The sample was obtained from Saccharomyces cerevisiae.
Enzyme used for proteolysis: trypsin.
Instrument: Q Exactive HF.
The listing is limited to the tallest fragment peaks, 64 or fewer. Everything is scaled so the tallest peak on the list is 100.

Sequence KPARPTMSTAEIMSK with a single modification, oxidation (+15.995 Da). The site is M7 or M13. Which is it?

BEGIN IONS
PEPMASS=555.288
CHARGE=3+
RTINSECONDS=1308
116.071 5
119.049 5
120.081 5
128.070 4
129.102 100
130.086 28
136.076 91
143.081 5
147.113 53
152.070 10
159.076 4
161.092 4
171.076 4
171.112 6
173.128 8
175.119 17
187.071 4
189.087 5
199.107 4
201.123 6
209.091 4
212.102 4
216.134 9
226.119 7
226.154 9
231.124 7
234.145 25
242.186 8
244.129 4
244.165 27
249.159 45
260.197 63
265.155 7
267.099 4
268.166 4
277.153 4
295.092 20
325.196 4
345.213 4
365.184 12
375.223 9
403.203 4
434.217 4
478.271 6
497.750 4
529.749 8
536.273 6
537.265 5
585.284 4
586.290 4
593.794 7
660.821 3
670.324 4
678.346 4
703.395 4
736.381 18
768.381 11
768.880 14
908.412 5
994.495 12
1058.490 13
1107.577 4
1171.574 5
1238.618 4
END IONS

Answer: M7 (KPARPTM(ox)STAEIMSK). A fit to y3 at 365.184, y4 at 478.271 and b11++ at 593.794 is obtained with M7 and not with M13.

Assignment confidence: 99%
Assignments: y1-H2O (129.102); y1-NH3 (130.086); y1 (147.113); y2-H2O (216.134); b2 (226.154); y4-NH3++ (231.124); y2 (234.145); int PAR (325.196); y3 (365.184); y4 (478.271); b11-NH3++ (585.284); b11++ (593.794); y6 (678.346); y14-CH4SO++ (736.381); y14++ (768.381); y14++ iso1 (768.880)